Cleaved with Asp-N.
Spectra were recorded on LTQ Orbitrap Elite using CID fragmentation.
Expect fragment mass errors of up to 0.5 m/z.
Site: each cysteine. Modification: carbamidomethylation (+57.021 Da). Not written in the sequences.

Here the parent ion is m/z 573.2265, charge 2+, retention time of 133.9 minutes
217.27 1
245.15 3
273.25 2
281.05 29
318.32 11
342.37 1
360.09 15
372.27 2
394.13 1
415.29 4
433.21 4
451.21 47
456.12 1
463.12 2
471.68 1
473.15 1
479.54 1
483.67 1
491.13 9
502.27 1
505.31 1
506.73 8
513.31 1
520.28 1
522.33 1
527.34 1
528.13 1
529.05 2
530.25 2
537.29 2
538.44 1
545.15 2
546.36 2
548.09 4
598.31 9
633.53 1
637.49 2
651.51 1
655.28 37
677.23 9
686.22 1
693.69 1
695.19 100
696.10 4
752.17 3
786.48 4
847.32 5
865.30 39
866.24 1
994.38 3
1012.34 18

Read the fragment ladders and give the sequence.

Charge 2+ and m/z 573.2265 put the neutral mass of the precursor at 1144.438 Da.

Here is the y series, read from the C-terminus and starting from water plus a proton (19.018):
y2 281.05: +262.03 = perhaps D + F, or D + M(+15.99), or M + M, or V + Y (order unknown)
y4 451.21: +170.16 = perhaps A + V, or G + L/I (order unknown)
y5 598.31: +147.10 = F
y6 655.28: +56.97 = G
y7 786.48: +131.20 = M
From the end of the y ladder to the whole peptide (MH+): 358.97 = a gap, left open

The b series goes from the N-terminus, and its starting value is a proton (1.007):
b2 245.15: +244.14 = perhaps D + E, or F + P, or L/I + M, or M(+15.99) + P (order unknown)
b3 360.09: +114.94 = D
b4 491.13: +131.04 = M
b5 548.09: +56.96 = G
b6 695.19: +147.10 = F
b7 752.17: +56.98 = G
b8 865.30: +113.13 = L/I
b9 1012.34: +147.04 = F
(MH+ - H2O) less the final b ion: 115.10 = D

That gives (244.14 Da)DMGFGLFD; these steps do not settle the rest. Leu and Ile weigh the same, so both are written L.

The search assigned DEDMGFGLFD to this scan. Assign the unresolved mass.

244.14: DE, 244.070 by calculation
The peptide's calculated mass is 1144.438 Da.

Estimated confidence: 0.99
Assignments: 245.15 [b2], 281.05 [y2], 360.09 [b3], 433.21 [y4-H2O], 451.21 [y4], 491.13 [b4], 548.09 [b5], 598.31 [y5], 655.28 [y6], 677.23 [b6-H2O], 695.19 [b6], 696.10 [b6+i], 752.17 [b7], 786.48 [y7], 847.32 [b8-H2O], 865.30 [b8], 866.24 [b8+i], 994.38 [b9-H2O], 1012.34 [b9]